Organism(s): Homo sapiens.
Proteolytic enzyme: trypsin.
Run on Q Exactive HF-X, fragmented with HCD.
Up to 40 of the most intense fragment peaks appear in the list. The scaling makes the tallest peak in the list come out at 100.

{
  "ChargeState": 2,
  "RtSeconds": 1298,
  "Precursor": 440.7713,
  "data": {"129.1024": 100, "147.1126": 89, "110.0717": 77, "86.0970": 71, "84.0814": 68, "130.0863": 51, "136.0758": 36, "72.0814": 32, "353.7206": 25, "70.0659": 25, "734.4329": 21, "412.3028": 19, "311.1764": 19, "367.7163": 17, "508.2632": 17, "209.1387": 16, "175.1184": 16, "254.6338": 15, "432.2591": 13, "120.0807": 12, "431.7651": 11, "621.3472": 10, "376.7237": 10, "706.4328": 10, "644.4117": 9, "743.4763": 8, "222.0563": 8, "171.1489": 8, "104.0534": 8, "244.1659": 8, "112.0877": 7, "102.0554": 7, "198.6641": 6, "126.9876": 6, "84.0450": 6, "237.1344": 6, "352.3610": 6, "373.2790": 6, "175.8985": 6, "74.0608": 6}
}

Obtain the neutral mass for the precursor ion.
879.528 Da, i.e. (m/z − 1.00728) × 2.

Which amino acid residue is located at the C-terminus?
K, that is, lysine.

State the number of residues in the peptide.
Peptide length = 7 residues.

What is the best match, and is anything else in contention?
HVRDLLK 99%

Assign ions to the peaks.
72.08	imm V
84.08	imm K-NH3
86.10	imm L/I
110.07	imm H
112.09	imm R-NH3
129.10	y1-H2O
130.09	y1-NH3
147.11	y1
209.14	a2
237.13	b2
254.63	b4(2+)
311.18	b5(2+)
367.72	b6(2+)
373.28	y3
431.77	p-H2O(2+)
432.26	p-NH3(2+)
508.26	b4
621.35	b5
644.41	y5
706.43	a6
734.43	b6
743.48	y6

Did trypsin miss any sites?
The sequence shows 1: after R3.